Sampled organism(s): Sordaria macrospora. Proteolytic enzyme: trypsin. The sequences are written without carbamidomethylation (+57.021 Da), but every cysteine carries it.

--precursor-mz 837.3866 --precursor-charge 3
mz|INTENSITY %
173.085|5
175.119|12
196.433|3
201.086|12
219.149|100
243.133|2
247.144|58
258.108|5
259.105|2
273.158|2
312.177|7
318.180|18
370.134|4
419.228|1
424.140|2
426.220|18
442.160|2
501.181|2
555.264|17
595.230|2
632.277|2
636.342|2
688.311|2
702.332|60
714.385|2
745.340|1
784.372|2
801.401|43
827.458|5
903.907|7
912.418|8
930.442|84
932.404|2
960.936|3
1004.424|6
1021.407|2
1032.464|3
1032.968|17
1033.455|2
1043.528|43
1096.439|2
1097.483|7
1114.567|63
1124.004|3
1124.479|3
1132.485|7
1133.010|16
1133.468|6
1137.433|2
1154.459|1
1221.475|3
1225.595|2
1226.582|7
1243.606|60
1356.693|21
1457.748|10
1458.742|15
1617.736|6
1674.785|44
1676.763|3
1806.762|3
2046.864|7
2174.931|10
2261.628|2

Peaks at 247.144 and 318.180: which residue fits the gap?
A gap of 71.036 fits alanine (A), residue mass 71.037.

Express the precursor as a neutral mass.
In daltons, 2509.138, from (m/z − 1.00728) × 3.

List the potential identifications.
1. FVAEGSNMGCTLEAIEVFENHR (confidence 0.99)

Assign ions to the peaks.
219.149 → a2
930.442 → y7
1114.567 → y9
702.332 → y5
1243.606 → y10
247.144 → b2
1674.785 → y14
1043.528 → y8
801.401 → y6
1356.693 → y11
318.180 → b3
426.220 → y3
555.264 → y4
1458.742 → y12 M+1
175.119 → y1
201.086 → internal-AE
1457.748 → y12
2174.931 → y19-H2O
312.177 → y2
1226.582 → y10-NH3
258.108 → internal-AEG
1032.464 → y18 2+
1124.004 → y20-NH3 2+
243.133 → internal-LE
1225.595 → y10-H2O
1137.433 → b11-NH3
259.105 → internal-GSN
784.372 → y6-NH3
1154.459 → b11

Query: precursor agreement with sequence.
The computed m/z is 837.3861; the error is therefore +0.5 ppm.

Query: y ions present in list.
y1, y2, y3, y4, y5, y6, y7, y8, y9, y10, y11, y12, y14 and y18.